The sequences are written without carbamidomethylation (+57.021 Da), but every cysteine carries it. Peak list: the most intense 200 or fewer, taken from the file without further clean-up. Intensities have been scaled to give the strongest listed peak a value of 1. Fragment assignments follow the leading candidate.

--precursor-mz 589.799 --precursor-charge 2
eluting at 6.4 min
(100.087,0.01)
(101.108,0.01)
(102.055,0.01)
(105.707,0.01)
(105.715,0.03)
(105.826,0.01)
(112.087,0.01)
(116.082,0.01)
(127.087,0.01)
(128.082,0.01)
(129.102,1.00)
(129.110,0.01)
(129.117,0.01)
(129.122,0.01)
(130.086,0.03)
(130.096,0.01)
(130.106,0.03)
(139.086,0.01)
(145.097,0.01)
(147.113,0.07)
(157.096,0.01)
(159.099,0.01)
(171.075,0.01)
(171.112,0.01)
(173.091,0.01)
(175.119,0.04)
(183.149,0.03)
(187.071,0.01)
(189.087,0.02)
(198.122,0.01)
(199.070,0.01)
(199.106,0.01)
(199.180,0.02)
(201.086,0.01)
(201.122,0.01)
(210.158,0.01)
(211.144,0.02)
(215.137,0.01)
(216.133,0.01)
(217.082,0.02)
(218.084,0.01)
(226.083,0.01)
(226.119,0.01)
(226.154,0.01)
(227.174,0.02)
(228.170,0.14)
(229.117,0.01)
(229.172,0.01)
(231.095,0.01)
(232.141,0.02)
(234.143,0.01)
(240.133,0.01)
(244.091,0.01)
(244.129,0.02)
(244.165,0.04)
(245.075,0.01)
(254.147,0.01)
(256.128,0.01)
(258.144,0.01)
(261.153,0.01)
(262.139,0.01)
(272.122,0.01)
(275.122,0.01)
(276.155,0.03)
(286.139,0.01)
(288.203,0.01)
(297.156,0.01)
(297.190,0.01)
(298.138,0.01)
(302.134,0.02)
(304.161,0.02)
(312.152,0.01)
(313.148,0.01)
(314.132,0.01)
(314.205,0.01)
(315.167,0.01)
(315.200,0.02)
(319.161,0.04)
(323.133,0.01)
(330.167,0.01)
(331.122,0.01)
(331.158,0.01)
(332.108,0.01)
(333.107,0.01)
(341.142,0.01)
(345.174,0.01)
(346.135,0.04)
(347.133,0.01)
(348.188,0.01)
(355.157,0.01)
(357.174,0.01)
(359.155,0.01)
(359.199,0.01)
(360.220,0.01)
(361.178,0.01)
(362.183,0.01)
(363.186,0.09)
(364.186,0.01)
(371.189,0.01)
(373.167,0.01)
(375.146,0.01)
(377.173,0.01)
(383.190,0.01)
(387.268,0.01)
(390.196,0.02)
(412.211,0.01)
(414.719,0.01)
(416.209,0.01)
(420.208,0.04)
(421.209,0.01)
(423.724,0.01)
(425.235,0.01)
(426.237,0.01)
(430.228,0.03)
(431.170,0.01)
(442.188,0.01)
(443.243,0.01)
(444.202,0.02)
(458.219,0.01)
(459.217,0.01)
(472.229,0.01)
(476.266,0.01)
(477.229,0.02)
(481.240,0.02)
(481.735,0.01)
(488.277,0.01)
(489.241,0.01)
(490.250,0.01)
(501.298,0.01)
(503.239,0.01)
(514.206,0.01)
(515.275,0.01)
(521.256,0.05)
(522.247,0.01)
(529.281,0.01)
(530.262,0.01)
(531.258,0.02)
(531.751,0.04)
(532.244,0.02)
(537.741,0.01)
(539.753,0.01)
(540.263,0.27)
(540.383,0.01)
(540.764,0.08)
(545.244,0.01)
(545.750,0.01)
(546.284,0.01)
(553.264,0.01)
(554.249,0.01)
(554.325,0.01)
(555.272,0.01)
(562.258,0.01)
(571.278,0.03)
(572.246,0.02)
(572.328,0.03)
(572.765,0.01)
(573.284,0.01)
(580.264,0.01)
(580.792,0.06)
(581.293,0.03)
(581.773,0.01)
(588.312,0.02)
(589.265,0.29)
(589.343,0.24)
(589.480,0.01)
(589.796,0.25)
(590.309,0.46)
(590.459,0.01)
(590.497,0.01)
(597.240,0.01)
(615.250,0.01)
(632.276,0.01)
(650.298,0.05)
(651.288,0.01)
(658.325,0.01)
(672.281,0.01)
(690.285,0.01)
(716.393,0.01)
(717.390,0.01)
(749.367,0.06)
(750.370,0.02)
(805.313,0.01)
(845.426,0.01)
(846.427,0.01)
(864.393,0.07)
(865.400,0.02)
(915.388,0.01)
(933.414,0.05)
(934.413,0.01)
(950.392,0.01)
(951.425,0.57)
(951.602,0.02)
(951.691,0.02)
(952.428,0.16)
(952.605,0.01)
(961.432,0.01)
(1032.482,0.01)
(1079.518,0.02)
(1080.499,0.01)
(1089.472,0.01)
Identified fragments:
- 147.113: y1 +K
- 262.139: y2 +D
- 319.161: y3 +G
- 420.208: y4 +T
- 521.256: y5 +T
- 650.298: y6 +E
- 749.367: y7 +V
- 864.393: y8 +D
- 951.425: y9 +S
- 1079.518: y10 +K
- 540.263: y10²⁺
- 228.170: b2 +VK
- 315.200: b3 +S
- 430.228: b4 +D
- 1032.482: b10
- 129.102: y1-H2O
- 130.086: y1-NH3
- 244.129: y2-H2O
- 302.134: y3-NH3
- 933.414: y9-H2O
- 531.258: y10-H2O²⁺
- 531.751: y10-NH3²⁺
- 210.158: b2-H2O
- 211.144: b2-NH3
- 297.190: b3-H2O
- 371.189: b7-H2O²⁺
- 580.792: precursor-H2O²⁺
- 589.796: precursor²⁺
- 198.122: internal KS-H2O
- 201.122: internal VE-CO
- 216.133: internal KS
- 229.117: internal VE
- 231.095: internal ET
- 312.152: internal VET-H2O
- 313.148: internal KSD-H2O
- 330.167: internal VET
- 331.158: internal KSD
- 101.108: imm(K)
- 102.055: imm(E)
- 229.172: b2 isotope
- 421.209: y4 isotope
- 540.764: y10²⁺ isotope
- 581.293: precursor-H2O²⁺ isotope
- 750.370: y7 isotope
- 865.400: y8 isotope
- 934.413: y9-H2O isotope
- 952.428: y9 isotope
Proposed sequence: VKSDVETTGDK
Confidence: secure
Modifications: none
Elemental formula: C48H83N13O21
Monoisotopic mass: 1177.5826 Da
Explained intensity: 58%
Order not shown by the fragments: none

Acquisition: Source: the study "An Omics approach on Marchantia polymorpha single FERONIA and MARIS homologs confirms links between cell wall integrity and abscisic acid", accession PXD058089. In terms of species, the sample is from Marchantia polymorpha. Sample details: run type: fraction series; material: thallus with rhizoids; pooled conditions: Tak-1, Tak-2, Mpfer-1, Mpmri-1; extract: strong cation exchange fractionation; fraction: SCX fraction 5. The proteins had been digested by trypsin. Instrument: Q Exactive Plus, HCD.